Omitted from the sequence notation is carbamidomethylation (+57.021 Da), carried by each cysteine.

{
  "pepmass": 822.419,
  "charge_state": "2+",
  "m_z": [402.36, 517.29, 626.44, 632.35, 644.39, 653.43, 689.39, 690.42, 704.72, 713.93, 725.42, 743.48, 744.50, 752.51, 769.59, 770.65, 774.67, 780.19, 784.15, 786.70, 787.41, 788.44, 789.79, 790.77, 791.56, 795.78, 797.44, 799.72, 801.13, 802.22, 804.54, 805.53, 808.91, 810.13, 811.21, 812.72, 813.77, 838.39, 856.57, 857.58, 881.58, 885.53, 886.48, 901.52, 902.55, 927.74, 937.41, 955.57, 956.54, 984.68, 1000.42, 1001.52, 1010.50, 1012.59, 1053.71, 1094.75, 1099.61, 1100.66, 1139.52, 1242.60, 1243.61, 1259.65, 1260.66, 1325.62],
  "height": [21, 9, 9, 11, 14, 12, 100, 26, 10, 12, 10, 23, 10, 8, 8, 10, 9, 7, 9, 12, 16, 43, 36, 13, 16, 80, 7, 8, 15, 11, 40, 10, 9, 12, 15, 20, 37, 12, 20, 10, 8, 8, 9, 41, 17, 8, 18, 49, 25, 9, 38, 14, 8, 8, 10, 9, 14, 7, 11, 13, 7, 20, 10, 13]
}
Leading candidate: SPSLCVVLVGDDPASK
Probability correct: 99%
Molecular formula: C70H118N18O25S
Theoretical neutral mass: 1642.8236 Da
Explained intensity: 53%
Bond coverage: 9 of 15
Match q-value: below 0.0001
Order not fixed by the main ion series: S1-L4, P13-K16
Matched peaks:
402.36: y4+
517.29: y5+
632.35: y6+
689.39: y7+
788.44: y8+
901.52: y9+
1000.42: y10+
1099.61: y11+
1259.65: y12+
644.39: b6+
743.48: b7+
856.57: b8+
955.57: b9+
1012.59: b10+
1242.60: b12+
626.44: b6-H2O+
725.42: b7-H2O+
813.77: parent-H2O++
690.42: y7+ 13C
744.50: b7+ 13C
857.58: b8+ 13C
902.55: y9+ 13C
956.54: b9+ 13C
1001.52: y10+ 13C
1100.66: y11+ 13C
1243.61: b12+ 13C
1260.66: y12+ 13C

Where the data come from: The sample was prepared from Magallana gigas. Sample details: material: gill mitochondria; extract: phosphoprotein-enriched mitochondrial proteins. Proteolytic enzyme: trypsin. Low-resolution MS/MS; allow 0.5 m/z on fragment masses.